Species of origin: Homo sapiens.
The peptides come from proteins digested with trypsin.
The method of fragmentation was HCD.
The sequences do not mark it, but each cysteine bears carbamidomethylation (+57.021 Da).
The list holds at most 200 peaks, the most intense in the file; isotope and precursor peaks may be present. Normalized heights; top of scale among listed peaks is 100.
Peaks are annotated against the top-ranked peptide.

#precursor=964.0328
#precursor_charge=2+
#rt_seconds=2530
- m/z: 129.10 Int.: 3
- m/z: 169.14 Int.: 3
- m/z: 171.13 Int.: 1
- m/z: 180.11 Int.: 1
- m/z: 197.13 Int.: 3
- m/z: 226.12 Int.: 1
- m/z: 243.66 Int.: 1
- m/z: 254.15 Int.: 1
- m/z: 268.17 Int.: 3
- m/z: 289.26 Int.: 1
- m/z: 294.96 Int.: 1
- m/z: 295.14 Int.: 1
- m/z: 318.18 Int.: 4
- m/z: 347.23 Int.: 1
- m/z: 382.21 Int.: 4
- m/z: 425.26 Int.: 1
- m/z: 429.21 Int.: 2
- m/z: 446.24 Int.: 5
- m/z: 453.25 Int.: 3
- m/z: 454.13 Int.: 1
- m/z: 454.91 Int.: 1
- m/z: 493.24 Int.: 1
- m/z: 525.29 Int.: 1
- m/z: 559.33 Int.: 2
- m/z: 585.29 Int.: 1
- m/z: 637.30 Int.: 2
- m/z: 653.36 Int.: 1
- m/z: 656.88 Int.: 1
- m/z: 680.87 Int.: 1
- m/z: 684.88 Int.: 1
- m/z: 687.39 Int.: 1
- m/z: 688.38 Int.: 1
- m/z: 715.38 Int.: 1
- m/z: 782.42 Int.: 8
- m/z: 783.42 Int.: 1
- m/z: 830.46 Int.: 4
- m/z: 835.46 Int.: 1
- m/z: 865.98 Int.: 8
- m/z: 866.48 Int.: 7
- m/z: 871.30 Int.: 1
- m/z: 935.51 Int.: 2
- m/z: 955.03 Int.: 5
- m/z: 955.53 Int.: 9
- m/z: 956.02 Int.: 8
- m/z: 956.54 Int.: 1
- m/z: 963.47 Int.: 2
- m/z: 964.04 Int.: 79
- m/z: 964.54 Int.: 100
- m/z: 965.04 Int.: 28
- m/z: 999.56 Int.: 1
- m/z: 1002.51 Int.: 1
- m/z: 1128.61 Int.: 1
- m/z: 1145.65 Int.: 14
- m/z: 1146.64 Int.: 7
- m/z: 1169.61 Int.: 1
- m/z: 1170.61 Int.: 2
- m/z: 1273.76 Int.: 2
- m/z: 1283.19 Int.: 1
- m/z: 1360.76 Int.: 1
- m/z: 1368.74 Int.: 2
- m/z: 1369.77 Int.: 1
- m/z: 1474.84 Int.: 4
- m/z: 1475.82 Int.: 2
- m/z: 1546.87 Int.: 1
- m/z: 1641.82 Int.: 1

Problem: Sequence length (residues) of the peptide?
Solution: Residues: 19.

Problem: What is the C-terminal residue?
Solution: Lysine (K)

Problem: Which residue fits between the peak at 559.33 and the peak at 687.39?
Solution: The two peaks differ by 128.06; this matches glutamine (Q), residue mass 128.06.

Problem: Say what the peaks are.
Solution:
m/z 318.18: y3
m/z 446.24: y4
m/z 559.33: y5
m/z 687.39: y6
m/z 935.51: y8
m/z 1145.65: y10
m/z 830.46: y16++
m/z 865.98: y17++
m/z 197.13: b2
m/z 268.17: b3
m/z 382.21: b4
m/z 453.25: b5
m/z 782.42: b9
m/z 1368.74: b14
m/z 684.88: b14++
m/z 129.10: y1-H2O
m/z 429.21: y4-NH3
m/z 1128.61: y10-NH3
m/z 493.24: b6-NH3
m/z 637.30: b8-NH3
m/z 169.14: a2
m/z 425.26: a5
m/z 955.03: p-H2O++
m/z 955.53: p-NH3++
m/z 964.04: p++
m/z 688.38: y6 isotope
m/z 783.42: b9 isotope
m/z 866.48: y17++ isotope
m/z 956.02: p-NH3++ isotope
m/z 964.54: p++ isotope
m/z 965.04: p++ 2nd isotope
m/z 1146.64: y10 isotope

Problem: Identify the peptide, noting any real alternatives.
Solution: PVANAGGSKPLTFQIQGNK, secure

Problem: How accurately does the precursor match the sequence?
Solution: A theoretical m/z of 964.0234 puts the error at +9.7 ppm.

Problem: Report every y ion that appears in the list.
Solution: y3, y4, y5, y6, y8, y10, y16 and y17.

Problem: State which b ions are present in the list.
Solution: b2, b3, b4, b5, b9 and b14.

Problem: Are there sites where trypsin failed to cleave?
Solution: Count: 0.